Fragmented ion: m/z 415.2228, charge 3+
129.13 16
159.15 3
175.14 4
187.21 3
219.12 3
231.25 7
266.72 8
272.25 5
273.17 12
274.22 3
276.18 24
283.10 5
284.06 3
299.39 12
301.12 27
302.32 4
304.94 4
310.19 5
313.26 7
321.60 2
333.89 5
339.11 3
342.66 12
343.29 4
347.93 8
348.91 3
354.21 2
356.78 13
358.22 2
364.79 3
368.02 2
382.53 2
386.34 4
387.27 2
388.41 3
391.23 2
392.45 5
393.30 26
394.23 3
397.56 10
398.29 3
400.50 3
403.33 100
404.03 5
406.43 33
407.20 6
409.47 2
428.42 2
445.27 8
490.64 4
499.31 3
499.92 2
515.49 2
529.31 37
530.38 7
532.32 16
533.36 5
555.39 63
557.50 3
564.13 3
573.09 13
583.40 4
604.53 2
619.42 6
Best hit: IAVIEEGEDIR
Confidence: 0.80
Other possibilities: anything else [0.20]
Measured neutral mass: 1242.647 Da
Peak annotations: 175.14 [y1], 266.72 [y4(2+)], 356.78 [b7(2+)], 397.56 [b4], 403.33 [y3], 532.32 [y4], 533.36 [y4 M+1]

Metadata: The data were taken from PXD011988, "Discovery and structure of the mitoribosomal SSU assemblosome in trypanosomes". Organism of origin: Trypanosoma brucei brucei TREU927. Affinity-purified small subunit assembly intermediate of the Trypanosoma brucei mitochondrial ribosome was analysed by LC-MS/MS to inventory mitoribosomal proteins and maturation factors. The inventory supported a cryo-EM structure. No comparison groups are designed. Sample details: strain: TREU927; material: affinity-purified mitoribosomal small subunit assembly intermediate. Digestion protease: trypsin. Analysis was carried out on LTQ Orbitrap Elite. Fragments were measured at unit resolution, so match them within 0.5 m/z.